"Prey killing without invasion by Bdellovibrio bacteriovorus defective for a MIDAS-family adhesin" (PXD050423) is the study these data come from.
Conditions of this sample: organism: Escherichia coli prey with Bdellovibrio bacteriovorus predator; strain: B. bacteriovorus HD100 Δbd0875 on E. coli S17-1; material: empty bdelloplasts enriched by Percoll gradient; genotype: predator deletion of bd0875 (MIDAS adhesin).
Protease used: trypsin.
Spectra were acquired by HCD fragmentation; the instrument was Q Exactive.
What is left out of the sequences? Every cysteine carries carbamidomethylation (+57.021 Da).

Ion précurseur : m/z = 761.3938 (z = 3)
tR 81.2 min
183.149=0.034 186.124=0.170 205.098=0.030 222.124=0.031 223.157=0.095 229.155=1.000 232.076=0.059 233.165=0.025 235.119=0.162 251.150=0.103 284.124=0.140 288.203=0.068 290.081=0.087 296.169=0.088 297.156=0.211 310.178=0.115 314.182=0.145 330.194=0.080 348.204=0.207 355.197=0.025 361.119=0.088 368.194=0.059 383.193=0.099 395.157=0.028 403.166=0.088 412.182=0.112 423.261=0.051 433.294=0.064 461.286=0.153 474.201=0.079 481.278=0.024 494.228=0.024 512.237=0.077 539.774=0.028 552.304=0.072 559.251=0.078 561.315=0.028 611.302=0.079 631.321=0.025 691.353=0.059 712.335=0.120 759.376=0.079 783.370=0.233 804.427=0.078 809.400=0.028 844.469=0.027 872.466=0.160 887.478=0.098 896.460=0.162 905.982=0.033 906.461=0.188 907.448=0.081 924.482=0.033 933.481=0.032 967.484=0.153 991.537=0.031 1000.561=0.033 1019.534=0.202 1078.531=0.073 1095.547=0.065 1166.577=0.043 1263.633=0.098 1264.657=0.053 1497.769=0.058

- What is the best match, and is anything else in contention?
  LPHIPADQFPAQALACELYK, probability 0.99

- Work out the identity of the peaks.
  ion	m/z
a2	183.149
internal-PAD	284.124
internal-PAQ	297.156
y2	310.178
b3-18	330.194
b3	348.204
internal-ACE	361.119
internal-PAQA	368.194
internal-CEL	403.166
internal-PADQ	412.182
y3	423.261
a4	433.294
b4	461.286
internal-LACE	474.201
internal-PAQAL	481.278
y9-17^2+	539.774
y4	552.304
internal-PADQF	559.251
internal-PHIPAD	631.321
y18^3+	691.353
y5	712.335
y6	783.370
a8	844.469
b8	872.466
y7	896.460
y8	967.484
a9	991.537
b9	1019.534
y9-17	1078.531
y9	1095.547
y10	1166.577
y11	1263.633